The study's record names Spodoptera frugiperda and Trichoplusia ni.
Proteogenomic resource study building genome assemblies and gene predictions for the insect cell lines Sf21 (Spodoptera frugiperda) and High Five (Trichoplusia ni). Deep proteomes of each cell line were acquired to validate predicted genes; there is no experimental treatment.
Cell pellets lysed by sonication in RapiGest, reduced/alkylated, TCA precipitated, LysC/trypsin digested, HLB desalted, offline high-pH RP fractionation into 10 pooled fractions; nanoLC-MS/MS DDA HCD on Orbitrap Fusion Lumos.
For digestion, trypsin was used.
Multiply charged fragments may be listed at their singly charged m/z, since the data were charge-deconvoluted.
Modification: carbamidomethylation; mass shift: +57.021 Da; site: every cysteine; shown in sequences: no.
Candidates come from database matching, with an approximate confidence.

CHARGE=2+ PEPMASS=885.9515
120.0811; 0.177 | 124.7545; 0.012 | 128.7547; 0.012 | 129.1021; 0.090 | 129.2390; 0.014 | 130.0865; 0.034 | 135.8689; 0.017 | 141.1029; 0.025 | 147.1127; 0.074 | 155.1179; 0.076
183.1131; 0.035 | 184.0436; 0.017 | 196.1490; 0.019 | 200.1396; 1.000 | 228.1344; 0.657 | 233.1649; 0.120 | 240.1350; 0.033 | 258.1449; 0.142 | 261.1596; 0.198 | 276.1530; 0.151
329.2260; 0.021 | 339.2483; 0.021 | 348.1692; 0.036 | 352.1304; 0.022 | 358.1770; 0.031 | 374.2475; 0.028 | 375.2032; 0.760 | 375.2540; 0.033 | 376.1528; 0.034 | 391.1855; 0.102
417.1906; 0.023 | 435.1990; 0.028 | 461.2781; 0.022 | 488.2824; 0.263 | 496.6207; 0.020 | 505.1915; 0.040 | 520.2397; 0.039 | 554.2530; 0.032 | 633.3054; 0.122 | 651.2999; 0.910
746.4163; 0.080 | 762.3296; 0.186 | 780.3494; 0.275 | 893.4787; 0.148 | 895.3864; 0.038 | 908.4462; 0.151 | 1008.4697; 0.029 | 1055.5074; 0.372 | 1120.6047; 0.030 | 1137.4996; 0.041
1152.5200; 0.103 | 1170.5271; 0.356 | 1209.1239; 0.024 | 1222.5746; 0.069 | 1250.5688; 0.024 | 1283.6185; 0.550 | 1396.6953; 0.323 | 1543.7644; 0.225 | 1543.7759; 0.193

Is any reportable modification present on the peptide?
No.

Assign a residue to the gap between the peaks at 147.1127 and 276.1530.
Observed 129.0403, residue mass 129.0426, matched to glutamate (E).

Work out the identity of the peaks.
147.1127	y1+ +K
276.1530	y2+ +E
391.1855	y3+ +D
554.2530	y4+ +Y
651.2999	y5+ +P
780.3494	y6+ +E
908.4462	y7+ +K
1055.5074	y8+ +F
1170.5271	y9+ +D
1283.6185	y10+ +I
1396.6953	y11+ +L
1543.7644	y12+ +F
228.1344	b2+ +NI
375.2032	b3+ +F
488.2824	b4+ +L
1120.6047	b9+
129.1021	y1-H2O+
130.0865	y1-NH3+
258.1449	y2-H2O+
762.3296	y6-H2O+
1152.5200	y9-H2O+
633.3054	y10-H2O++
358.1770	b3-NH3+
200.1396	a2+
233.1649	int(IF-CO)
261.1596	int(IF)
374.2475	int(IFL)
376.1528	int(PYD)
505.1915	int(EPYD)
520.2397	int(DFKE)
120.0811	immonium F

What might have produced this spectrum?
NIFLIDFKEPYDEK (prob. 99%)

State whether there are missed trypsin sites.
Missed after K8; count 1.